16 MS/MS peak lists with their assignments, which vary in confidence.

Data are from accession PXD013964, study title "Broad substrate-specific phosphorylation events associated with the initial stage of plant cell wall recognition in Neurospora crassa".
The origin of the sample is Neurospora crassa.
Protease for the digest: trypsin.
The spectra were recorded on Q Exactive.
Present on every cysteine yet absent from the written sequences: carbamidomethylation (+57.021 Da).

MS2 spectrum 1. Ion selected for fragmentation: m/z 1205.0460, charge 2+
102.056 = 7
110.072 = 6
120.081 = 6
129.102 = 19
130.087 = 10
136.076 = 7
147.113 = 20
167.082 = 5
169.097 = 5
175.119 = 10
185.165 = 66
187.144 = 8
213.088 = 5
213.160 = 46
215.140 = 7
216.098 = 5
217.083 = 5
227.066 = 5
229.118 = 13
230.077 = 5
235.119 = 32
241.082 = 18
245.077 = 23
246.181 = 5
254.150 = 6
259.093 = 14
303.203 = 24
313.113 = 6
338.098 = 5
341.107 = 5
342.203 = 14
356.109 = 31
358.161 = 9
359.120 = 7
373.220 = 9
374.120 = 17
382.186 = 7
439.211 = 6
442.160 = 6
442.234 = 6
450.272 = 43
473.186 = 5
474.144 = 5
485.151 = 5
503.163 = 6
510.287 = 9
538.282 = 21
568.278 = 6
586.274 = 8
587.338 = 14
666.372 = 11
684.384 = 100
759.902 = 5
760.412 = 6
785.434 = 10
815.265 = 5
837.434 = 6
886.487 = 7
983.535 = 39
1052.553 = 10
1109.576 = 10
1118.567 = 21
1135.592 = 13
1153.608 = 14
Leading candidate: LVEEDENDTITS[Phospho]PTTPHFGVK
Est. probability: 95%
Competing matches: none found
Error: -0.4 ppm
Share of listed intensity explained: 79%
Protein match: cAMP-dependent protein kinase regulatory subunit (mcb, Q01386)
Precursor neutral mass: 2408.077 Da
Order not fixed by the main ion series: L1-V2, E4-D5, E6-S12, P16-H17
Explained peaks: 147.113: y1 +K; 246.181: y2 +V; 303.203: y3 +G; 450.272: y4 +F; 684.384: y6 +PH; 785.434: y7 +T; 886.487: y8 +T; 983.535: y9 +P; 213.160: b2 +LV; 342.203: b3 +E; 586.274: b5 +ED; 129.102: y1-H2O; 130.087: y1-NH3; 1052.553: y10-H3PO4; 1153.608: y11-H3PO4; 185.165: a2; 187.144: internal TI-CO; 215.140: internal TI; 217.083: internal DT; 227.066: internal ED-H2O; 229.118: internal VE; 230.077: internal ND; 235.119: internal PH; 241.082: internal EE-H2O; 245.077: internal ED; 259.093: internal EE; 341.107: internal DEN-H2O; 356.109: internal EED-H2O; 358.161: internal VEE; 359.120: internal DEN; 374.120: internal EED; 382.186: internal PHF; 439.211: internal PHFG; 473.186: internal VEED; 474.144: internal DEND; 503.163: internal EEDE; 538.282: internal PHFGV; 102.056: E immonium; 110.072: H immonium; 120.081: F immonium

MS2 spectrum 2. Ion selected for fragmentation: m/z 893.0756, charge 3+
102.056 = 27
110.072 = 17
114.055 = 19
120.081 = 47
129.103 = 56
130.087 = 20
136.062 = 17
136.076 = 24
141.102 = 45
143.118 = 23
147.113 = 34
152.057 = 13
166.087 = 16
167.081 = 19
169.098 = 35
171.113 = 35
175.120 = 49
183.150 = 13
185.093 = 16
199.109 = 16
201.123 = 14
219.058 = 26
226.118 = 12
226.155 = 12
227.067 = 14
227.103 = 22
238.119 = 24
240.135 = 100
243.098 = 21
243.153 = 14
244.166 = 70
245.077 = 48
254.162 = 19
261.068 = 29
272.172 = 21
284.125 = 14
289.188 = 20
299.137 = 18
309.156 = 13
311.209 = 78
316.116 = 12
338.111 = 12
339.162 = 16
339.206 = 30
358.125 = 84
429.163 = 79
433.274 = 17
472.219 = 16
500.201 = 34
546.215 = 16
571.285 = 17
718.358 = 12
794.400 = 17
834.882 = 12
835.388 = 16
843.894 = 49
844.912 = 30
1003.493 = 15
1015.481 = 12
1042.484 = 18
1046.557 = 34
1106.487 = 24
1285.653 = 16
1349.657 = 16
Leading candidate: [Acetyl]-AEDAAAS[Phospho]PAPASTPSNAPADFDLVAAK
Est. probability: 55%
Competing matches: [Acetyl]-AEDAAASPAPAST[Phospho]PSNAPADFDLVAAK, probability 15%; [Acetyl]-AEDAAASPAPASTPS[Phospho]NAPADFDLVAAK, probability 10%; [Acetyl]-AEDAAASPAPAS[Phospho]TPSNAPADFDLVAAK, probability 5%
Protein match: eIF-2-alpha kinase activator GCN1 (NCU05803, Q7S5P0)
Precursor neutral mass: 2676.205 Da
Explained peaks (top candidate): 147.113: y1 +K; 289.188: y3 +AA; 1046.557: y10; 114.055: b1 +[Acetyl]-A; 243.098: b2 +E; 358.125: b3 +D; 429.163: b4 +A; 500.201: b5 +A; 129.103: y1-H2O; 130.087: y1-NH3; 201.123: y2-NH3; 240.135: internal APA; 284.125: internal PAD; 299.137: internal PSN; 316.116: internal EDA; 102.056: E immonium; 120.081: F immonium

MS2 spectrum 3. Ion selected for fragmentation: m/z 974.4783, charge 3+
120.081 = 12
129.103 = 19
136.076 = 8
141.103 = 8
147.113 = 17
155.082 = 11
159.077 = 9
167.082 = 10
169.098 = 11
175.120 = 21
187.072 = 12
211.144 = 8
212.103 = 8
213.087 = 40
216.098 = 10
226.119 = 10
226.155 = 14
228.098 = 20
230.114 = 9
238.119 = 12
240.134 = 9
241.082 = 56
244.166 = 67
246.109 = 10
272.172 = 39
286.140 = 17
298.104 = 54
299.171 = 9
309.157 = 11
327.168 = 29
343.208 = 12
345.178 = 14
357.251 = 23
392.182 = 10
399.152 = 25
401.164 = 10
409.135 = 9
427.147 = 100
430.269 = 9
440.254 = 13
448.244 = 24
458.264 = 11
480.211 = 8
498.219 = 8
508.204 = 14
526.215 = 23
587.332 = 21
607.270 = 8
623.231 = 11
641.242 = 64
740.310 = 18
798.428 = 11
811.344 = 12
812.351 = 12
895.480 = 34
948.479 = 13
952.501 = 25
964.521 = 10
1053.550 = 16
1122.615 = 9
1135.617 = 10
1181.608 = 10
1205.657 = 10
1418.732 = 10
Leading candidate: TGSVLPPPSPSASNLPS[Phospho]AGATGPPNPFAPR
Est. probability: 50%
Competing matches: TGSVLPPPS[Phospho]PSASNLPSAGATGPPNPFAPR, probability 25%; TGSVLPPPSPS[Phospho]ASNLPSAGATGPPNPFAPR, probability 5%; TGSVLPPPSPSAS[Phospho]NLPSAGATGPPNPFAPR, probability 5%
Protein match: MADS-box MEF2 type transcription factor MIG1 (NCU02558, Q7SHQ7)
Precursor neutral mass: 2920.413 Da
Explained peaks (top candidate): 175.120: y1 +R; 272.172: y2 +P; 343.208: y3 +A; 587.332: y5 +PF; 798.428: y7 +PN; 895.480: y8 +P; 448.244: y8^2; 952.501: y9 +G; 1053.550: y10 +T; 1181.608: y12 +GA; 159.077: b2 +TG; 246.109: b3 +S; 345.178: b4 +V; 458.264: b5 +L; 1418.732: y15-H3PO4; 228.098: b3-H2O; 327.168: b4-H2O; 440.254: b5-H2O; 430.269: a5; 212.103: internal GAT-H2O; 230.114: internal GAT; 309.157: internal PPN; 120.081: F immonium

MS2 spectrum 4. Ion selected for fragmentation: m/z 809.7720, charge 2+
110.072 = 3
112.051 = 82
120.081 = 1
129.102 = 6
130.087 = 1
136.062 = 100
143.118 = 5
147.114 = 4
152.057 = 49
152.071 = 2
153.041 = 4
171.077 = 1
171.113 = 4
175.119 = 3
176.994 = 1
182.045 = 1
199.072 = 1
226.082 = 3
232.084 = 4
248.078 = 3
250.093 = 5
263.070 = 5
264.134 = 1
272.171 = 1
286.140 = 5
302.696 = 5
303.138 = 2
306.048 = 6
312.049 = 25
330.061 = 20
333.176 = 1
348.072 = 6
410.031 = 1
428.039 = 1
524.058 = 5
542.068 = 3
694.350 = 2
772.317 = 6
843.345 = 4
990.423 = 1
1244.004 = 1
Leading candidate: AVDM[Oxidation]FAGS[Phospho]DS[Phospho]EGEK
Est. probability: 90%
Competing matches: none found
Error: -0.8 ppm
Share of listed intensity explained: 7%
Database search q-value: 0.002
Protein match: Coatamer subunit protein (NCU04772, Q7S637)
Precursor neutral mass: 1617.529 Da
Order not fixed by the main ion series: A1-V2, M4-E11, G12-E13
Explained peaks: 147.114: y1 +K; 333.176: y3 +GE; 171.113: b2 +AV; 286.140: b3 +D; 129.102: y1-H2O; 130.087: y1-NH3; 143.118: a2; 120.081: F immonium

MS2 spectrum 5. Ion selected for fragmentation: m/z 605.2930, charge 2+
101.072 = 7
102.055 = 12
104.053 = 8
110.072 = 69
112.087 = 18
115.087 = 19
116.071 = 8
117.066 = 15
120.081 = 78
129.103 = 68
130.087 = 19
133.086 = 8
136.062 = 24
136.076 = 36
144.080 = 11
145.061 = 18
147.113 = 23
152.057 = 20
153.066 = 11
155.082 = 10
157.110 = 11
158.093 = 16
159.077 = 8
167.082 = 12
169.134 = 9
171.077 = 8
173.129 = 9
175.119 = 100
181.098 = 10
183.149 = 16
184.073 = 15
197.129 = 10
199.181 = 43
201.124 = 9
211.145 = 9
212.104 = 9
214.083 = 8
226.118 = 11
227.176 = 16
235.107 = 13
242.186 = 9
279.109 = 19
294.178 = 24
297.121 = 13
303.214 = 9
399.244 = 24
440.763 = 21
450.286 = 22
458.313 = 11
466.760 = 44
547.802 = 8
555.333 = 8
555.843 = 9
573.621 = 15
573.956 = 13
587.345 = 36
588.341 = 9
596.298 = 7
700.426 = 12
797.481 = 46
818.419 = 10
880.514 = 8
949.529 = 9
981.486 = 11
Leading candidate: GSST[Phospho]PLHFKR
Est. probability: 98%
Competing matches: none found
Error: +0.9 ppm
Share of listed intensity explained: 44%
Protein match: Eukaryotic translation initiation factor 2A (NCU06099, Q7S5I8)
Precursor neutral mass: 1208.571 Da
Order not fixed by the main ion series: G1-S2, S3-T4
Explained peaks: 175.119: y1 +R; 303.214: y2 +K; 450.286: y3 +F; 587.345: y4 +H; 700.426: y5 +L; 797.481: y6 +P; 399.244: y6^2; 145.061: b2 +GS; 157.110: y1-H2O; 158.093: y1-NH3; 880.514: y7-H3PO4; 440.763: y7-H3PO4^2; 214.083: b3-H2O; 117.066: a2; 183.149: internal PL-CO; 211.145: internal PL; 110.072: H immonium; 112.087: R-NH3 immonium; 120.081: F immonium

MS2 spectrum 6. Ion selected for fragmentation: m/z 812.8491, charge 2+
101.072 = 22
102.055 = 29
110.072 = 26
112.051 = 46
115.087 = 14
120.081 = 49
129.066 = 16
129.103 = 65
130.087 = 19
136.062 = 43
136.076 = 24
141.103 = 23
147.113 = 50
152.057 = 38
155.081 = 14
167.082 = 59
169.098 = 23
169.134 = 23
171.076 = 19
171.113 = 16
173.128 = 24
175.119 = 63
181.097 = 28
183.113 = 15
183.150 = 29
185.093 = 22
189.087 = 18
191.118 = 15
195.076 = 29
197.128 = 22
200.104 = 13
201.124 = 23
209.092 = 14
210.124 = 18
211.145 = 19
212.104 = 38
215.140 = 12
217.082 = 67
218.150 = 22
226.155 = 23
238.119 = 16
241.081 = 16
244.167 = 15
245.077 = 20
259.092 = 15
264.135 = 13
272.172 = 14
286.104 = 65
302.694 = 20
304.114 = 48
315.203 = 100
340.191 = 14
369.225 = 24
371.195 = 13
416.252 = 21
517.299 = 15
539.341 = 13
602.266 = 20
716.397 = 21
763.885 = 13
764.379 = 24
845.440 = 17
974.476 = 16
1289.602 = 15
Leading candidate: AS[Phospho]PPHNSYSFPGGAR
Est. probability: 45%
Competing matches: ASPPHNS[Phospho]YSFPGGAR, probability 10%; anything else, probability 45%
Precursor neutral mass: 1623.684 Da
Explained peaks (top candidate): 175.119: y1 +R; 1289.602: y12; 238.119: b3-H3PO4; 110.072: H immonium; 120.081: F immonium; 136.076: Y immonium

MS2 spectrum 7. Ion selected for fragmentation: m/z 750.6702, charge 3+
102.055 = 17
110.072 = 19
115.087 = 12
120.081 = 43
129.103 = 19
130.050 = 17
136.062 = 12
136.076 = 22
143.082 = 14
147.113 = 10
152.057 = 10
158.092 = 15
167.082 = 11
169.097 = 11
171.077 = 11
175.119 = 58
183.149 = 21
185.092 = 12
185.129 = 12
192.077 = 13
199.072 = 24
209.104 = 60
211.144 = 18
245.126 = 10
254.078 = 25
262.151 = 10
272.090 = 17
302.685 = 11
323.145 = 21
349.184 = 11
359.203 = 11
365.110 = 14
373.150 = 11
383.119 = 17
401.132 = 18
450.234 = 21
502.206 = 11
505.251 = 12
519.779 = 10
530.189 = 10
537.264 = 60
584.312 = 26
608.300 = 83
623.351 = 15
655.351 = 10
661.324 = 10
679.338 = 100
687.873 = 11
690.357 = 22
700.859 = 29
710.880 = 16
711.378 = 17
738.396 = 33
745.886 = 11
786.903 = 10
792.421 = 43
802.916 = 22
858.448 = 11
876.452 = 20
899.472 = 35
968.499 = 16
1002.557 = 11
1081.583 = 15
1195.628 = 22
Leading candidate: [Acetyl]-SS[Phospho]SDFETERSPLLAASTSSR
Est. probability: 45%
Competing matches: [Acetyl]-SSS[Phospho]DFETERSPLLAASTSSR, probability 35%; [Acetyl]-S[Phospho]SSDFETERSPLLAASTSSR, probability 20%
Protein match: Pre-rRNA processing protein (NCU01668, V5IR41)
Precursor neutral mass: 2248.989 Da
Explained peaks (top candidate): 175.119: y1 +R; 262.151: y2 +S; 349.184: y3 +S; 450.234: y4 +T; 537.264: y5 +S; 608.300: y6 +A; 679.338: y7 +A; 792.421: y8 +L; 1002.557: y10 +PL; 623.351: y12^2 +RS; 687.873: y13^2 +E; 738.396: y14^2 +T; 802.916: y15^2 +E; 876.452: y16^2 +F; 130.050: b1 +[Acetyl]-S; 158.092: y1-NH3; 245.126: y2-NH3; 661.324: y7-H2O; 199.072: b2-H3PO4; 401.132: b4-H3PO4; 102.055: a1; 115.087: internal AA-CO; 143.082: internal AA; 167.082: internal SP-H2O; 183.149: internal PL-CO; 185.092: internal SP; 185.129: internal LA; 211.144: internal PL; 120.081: F immonium

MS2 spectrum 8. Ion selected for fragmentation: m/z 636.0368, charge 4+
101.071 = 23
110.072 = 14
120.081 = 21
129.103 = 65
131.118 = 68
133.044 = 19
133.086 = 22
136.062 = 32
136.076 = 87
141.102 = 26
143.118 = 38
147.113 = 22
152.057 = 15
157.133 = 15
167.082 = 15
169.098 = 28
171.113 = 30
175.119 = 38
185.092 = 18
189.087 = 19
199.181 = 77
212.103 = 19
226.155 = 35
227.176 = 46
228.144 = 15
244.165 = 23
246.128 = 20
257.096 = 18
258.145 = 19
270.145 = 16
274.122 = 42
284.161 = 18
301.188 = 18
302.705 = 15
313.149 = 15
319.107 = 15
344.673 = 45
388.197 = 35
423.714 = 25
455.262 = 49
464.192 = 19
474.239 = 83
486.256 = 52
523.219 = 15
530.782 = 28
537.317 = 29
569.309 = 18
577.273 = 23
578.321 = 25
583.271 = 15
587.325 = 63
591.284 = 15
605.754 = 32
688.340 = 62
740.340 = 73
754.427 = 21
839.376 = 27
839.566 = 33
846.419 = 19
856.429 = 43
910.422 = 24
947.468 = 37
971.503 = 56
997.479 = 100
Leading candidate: RAPGSS[Phospho]PDHGPAPSQYPAPGSQSGR
Est. probability: 55%
Competing matches: RAPGS[Phospho]SPDHGPAPSQYPAPGSQSGR, probability 30%; anything else, probability 15%
Protein match: Rho guanyl nucleotide exchange factor (rgf1, Q7SHY5)
Precursor neutral mass: 2540.118 Da
Explained peaks (top candidate): 175.119: y1 +R; 591.284: y6; 688.340: y7 +P; 344.673: y7^2; 856.429: y9 +PA; 228.144: b2 +RA; 605.754: b12^2; 101.071: Q immonium; 110.072: H immonium; 136.076: Y immonium

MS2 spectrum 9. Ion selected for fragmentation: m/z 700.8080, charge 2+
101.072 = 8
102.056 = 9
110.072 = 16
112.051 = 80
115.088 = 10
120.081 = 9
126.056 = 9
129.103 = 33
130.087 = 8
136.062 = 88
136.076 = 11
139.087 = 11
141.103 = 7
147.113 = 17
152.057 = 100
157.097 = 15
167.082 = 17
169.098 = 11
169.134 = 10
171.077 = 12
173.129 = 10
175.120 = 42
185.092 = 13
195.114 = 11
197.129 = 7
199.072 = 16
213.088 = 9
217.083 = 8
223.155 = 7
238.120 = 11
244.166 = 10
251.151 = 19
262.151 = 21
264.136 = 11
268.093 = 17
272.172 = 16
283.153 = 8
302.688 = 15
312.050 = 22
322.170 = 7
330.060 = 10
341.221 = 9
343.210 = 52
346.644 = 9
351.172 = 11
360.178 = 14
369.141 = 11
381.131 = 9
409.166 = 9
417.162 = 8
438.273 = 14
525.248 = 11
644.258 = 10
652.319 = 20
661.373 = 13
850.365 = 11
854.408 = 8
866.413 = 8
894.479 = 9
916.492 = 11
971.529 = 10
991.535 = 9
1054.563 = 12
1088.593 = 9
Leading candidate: [Acetyl]-SSST[Phospho]PSAPAAFQK
Est. probability: 70%
Competing matches: [Acetyl]-SSS[Phospho]TPSAPAAFQK, probability 10%; [Acetyl]-S[Phospho]SSTPSAPAAFQK, probability 5%
Protein match: Short chain dehydrogenase/reductase (NCU03566, V5IPN7)
Precursor neutral mass: 1399.601 Da
Explained peaks (top candidate): 147.113: y1 +K; 661.373: y6; 916.492: y9 +PSA; 217.083: b2 +[Acetyl]-SS; 129.103: y1-H2O; 130.087: y1-NH3; 199.072: b2-H2O; 102.056: a1; 101.072: Q immonium; 120.081: F immonium

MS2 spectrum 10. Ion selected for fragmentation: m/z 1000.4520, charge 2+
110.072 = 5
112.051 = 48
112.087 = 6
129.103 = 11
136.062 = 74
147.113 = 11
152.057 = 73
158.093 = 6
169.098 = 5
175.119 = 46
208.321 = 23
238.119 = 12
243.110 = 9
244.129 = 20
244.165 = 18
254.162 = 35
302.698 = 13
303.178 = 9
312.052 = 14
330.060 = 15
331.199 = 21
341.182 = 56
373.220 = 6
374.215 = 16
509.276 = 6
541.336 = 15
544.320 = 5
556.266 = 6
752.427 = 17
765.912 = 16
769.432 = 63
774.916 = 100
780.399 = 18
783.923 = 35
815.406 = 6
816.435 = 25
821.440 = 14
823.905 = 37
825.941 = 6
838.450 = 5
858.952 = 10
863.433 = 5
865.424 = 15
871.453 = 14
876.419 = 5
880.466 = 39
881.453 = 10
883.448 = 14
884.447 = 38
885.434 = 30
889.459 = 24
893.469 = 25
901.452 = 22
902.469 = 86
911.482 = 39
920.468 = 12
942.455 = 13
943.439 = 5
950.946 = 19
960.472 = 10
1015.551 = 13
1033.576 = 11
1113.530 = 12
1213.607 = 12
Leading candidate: ATT[Phospho]PGLTGRES[Phospho]PQAVAGAR
Est. probability: 85%
Competing matches: anything else, probability 15%
Error: -1.5 ppm
Share of listed intensity explained: 22%
Protein match: Karyogamy protein (NCU08600, Q7SDG2)
Precursor neutral mass: 1998.889 Da
Order not fixed by the main ion series: A1-T3, P4-S11, P12-Q13, A14-V15, G17-A18
Explained peaks: 175.119: y1 +R; 303.178: y3 +GA; 374.215: y4 +A; 544.320: y6 +AV; 769.432: y8 +PQ; 823.905: y16^2; 158.093: y1-NH3; 838.450: y9-H3PO4; 774.916: y16-H3PO4^2; 865.424: y17-H3PO4^2; 112.087: R-NH3 immonium

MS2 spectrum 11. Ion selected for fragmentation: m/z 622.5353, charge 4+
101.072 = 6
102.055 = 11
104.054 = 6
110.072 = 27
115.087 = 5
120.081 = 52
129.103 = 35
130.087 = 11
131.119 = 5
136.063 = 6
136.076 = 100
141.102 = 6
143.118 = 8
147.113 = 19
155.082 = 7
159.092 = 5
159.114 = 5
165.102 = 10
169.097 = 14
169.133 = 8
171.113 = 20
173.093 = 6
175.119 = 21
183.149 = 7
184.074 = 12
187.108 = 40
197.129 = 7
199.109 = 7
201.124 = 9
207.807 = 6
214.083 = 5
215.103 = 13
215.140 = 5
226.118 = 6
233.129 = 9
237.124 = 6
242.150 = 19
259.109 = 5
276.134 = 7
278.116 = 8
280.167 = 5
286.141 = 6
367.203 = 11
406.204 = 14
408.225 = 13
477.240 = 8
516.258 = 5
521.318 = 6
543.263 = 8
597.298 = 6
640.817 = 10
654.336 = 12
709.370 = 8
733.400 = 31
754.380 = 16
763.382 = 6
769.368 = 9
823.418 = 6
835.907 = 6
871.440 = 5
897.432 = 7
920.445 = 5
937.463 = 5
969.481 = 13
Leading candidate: TPYGGATAYGGIGSRT[Phospho]PAWHSGSR
Est. probability: 55%
Competing matches: TPYGGATAYGGIGS[Phospho]RTPAWHSGSR, probability 35%
Protein match: Transcription elongation factor spt5 (trf-3, Q7S3C4)
Precursor neutral mass: 2486.112 Da
Explained peaks (top candidate): 175.119: y1 +R; 406.204: y4 +SGS; 543.263: y5 +H; 897.432: y8 +PAW; 199.109: b2 +TP; 640.817: y12-H3PO4^2; 754.380: y15-H3PO4^2; 835.907: y16-H3PO4^2; 171.113: a2; 278.116: internal YGG; 110.072: H immonium; 136.076: Y immonium; 159.092: W immonium

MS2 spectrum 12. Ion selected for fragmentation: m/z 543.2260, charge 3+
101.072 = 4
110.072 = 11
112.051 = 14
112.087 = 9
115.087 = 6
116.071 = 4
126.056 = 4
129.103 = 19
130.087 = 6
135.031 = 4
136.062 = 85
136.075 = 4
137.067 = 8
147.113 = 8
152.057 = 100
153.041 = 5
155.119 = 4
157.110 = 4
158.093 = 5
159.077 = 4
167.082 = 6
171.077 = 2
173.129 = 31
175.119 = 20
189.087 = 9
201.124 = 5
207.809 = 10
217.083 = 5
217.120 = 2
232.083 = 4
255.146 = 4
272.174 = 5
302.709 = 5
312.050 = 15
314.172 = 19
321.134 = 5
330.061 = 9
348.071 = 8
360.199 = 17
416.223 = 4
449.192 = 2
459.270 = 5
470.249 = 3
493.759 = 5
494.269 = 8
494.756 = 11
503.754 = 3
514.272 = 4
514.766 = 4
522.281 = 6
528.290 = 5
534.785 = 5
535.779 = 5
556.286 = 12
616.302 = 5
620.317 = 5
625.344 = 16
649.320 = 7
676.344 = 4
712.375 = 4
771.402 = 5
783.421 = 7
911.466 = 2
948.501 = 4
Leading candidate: TVS[Phospho]NHQASPS[Phospho]VGGAR
Est. probability: 65%
Competing matches: TVS[Phospho]NHQAS[Phospho]PSVGGAR, probability 25%
Protein match: Oxysterol binding protein 1 (NCU00579, V5IQK7)
Precursor neutral mass: 1626.656 Da
Explained peaks (top candidate): 175.119: y1 +R; 360.199: y4 +GGA; 459.270: y5 +V; 201.124: b2 +TV; 157.110: y1-H2O; 158.093: y1-NH3; 528.290: y6-H3PO4; 625.344: y7-H3PO4; 712.375: y8-H3PO4; 783.421: y9-H3PO4; 911.466: y10-H3PO4; 173.129: a2; 101.072: Q immonium; 110.072: H immonium; 112.087: R-NH3 immonium

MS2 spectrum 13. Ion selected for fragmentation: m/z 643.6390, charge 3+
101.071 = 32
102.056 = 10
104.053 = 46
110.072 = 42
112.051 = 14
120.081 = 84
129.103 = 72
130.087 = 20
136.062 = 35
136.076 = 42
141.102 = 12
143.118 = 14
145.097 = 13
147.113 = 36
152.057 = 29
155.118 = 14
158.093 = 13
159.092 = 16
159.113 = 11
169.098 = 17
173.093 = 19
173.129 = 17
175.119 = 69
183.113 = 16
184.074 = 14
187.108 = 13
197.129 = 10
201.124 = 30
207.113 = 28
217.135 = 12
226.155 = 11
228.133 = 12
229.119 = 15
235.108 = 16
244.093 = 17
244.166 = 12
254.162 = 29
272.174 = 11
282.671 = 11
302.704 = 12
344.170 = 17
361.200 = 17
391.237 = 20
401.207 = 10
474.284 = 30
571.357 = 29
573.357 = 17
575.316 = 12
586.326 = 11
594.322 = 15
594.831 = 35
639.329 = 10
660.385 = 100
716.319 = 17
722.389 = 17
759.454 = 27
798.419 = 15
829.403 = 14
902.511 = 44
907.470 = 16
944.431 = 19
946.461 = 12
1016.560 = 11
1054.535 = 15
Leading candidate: GS[Phospho]MSRQSIDQVSVLWR
Est. probability: 40%
Competing matches: GSMSRQS[Phospho]IDQVSVLWR, probability 35%; GSMS[Phospho]RQSIDQVSVLWR, probability 25%
Protein match: Vacuolar amino acid transporter 1 (NCU06231, Q7SBS4)
Precursor neutral mass: 1927.895 Da
Explained peaks (top candidate): 175.119: y1 +R; 361.200: y2 +W; 474.284: y3 +L; 573.357: y4 +V; 660.385: y5 +S; 759.454: y6 +V; 158.093: y1-NH3; 344.170: y2-NH3; 716.319: b7-H3PO4; 829.403: b8-H3PO4; 944.431: b9-H3PO4; 101.071: Q immonium; 104.053: M immonium; 159.092: W immonium

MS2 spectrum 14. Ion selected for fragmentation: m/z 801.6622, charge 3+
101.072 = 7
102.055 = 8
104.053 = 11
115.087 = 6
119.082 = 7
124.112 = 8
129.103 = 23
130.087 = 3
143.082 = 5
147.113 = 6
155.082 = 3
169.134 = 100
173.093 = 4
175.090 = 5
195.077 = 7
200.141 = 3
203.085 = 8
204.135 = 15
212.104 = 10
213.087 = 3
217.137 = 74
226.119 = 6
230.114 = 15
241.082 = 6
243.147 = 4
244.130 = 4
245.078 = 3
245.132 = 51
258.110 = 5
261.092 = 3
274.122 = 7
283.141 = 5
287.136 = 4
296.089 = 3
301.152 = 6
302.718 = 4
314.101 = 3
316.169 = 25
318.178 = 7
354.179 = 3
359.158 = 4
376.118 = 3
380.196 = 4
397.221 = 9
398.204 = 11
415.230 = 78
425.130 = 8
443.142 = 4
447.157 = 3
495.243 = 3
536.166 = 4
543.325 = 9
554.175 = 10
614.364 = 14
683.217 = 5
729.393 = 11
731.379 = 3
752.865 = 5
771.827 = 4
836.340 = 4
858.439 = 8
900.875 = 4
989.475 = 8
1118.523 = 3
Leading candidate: LMAATQEES[Phospho]DEEMEDAKPNGK
Est. probability: 65%
Competing matches: LMAAT[Phospho]QEESDEEMEDAKPNGK, probability 30%
Protein match: FK506-binding protein 4 (fkr-4, Q7SCN0)
Precursor neutral mass: 2401.965 Da
Explained peaks (top candidate): 147.113: y1 +K; 204.135: y2 +G; 318.178: y3 +N; 415.230: y4 +P; 543.325: y5 +K; 614.364: y6 +A; 729.393: y7 +D; 858.439: y8 +E; 989.475: y9 +M; 495.243: y9^2; 1118.523: y10 +E; 245.132: b2 +LM; 316.169: b3 +A; 129.103: y1-H2O; 130.087: y1-NH3; 301.152: y3-NH3; 397.221: y4-H2O; 398.204: y4-NH3; 217.137: a2; 115.087: internal AA-CO; 143.082: internal AA; 155.082: internal AT-H2O; 173.093: internal AT; 175.090: internal MA-CO; 200.141: internal AK; 203.085: internal MA; 212.104: internal PN; 226.119: internal AAT-H2O; 230.114: internal TQ; 244.130: internal AAT; 245.078: internal DE; 258.110: internal QE; 261.092: internal EM; 274.122: internal MAA; 359.158: internal TQE; 376.118: internal MED; 447.157: internal MEDA; 101.072: Q immonium; 102.055: E immonium; 104.053: M immonium

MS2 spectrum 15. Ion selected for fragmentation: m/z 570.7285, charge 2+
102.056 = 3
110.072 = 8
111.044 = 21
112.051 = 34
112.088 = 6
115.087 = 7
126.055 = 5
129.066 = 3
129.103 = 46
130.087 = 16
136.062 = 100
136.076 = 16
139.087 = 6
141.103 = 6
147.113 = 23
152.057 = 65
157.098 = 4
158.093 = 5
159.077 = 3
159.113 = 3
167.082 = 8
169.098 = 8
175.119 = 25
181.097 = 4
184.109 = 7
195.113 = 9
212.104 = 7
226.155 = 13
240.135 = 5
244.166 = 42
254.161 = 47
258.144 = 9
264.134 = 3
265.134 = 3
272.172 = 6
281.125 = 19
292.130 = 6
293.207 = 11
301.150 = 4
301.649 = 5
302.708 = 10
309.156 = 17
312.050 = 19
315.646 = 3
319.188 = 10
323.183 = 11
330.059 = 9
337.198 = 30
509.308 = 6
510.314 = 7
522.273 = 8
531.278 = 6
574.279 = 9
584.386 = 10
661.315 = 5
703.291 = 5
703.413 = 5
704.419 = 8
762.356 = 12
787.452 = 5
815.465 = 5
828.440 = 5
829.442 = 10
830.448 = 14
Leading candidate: S[Phospho]PNTSPNMGR
Est. probability: 90%
Competing matches: none found
Error: -0.5 ppm
Share of listed intensity explained: 11%
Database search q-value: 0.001
Protein match: PUM-HD domain-containing protein (NCU06511, U9W2U0)
Precursor neutral mass: 1139.442 Da
Order not fixed by the main ion series: S1-N3, P6-G9
Explained peaks: 175.119: y1 +R; 574.279: y5; 661.315: y6 +S; 762.356: y7 +T; 158.093: y1-NH3; 167.082: b2-H3PO4; 281.125: b3-H3PO4; 112.088: R-NH3 immonium

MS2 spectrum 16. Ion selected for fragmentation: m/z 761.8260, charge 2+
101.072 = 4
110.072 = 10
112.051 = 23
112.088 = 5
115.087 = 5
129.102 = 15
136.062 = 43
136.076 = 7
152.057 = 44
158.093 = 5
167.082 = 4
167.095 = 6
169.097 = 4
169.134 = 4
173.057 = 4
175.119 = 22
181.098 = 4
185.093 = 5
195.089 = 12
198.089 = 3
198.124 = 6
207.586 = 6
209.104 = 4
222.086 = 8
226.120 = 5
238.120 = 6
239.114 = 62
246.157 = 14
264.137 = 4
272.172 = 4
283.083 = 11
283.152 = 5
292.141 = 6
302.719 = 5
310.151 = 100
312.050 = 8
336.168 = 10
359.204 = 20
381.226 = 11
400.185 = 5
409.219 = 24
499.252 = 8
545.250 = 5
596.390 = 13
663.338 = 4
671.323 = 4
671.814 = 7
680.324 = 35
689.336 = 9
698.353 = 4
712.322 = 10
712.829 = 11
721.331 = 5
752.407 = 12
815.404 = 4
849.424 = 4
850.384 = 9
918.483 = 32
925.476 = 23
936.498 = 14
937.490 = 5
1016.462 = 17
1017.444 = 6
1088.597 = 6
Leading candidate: THAVPS[Phospho]PLNS[Phospho]PSR
Est. probability: 98%
Competing matches: none found
Error: -0.2 ppm
Share of listed intensity explained: 38%
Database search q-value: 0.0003
Protein match: J domain-containing protein (NCU04145, Q1K7L2)
Precursor neutral mass: 1521.637 Da
Order not fixed by the main ion series: T1-H2, P5-S6, P7-S10, P11-S12
Explained peaks: 175.119: y1 +R; 359.204: y3 +PS; 850.384: y7; 239.114: b2 +TH; 310.151: b3 +A; 409.219: b4 +V; 158.093: y1-NH3; 752.407: y7-H3PO4; 1016.462: y9-H3PO4; 292.141: b3-H2O; 381.226: a4; 110.072: H immonium; 112.088: R-NH3 immonium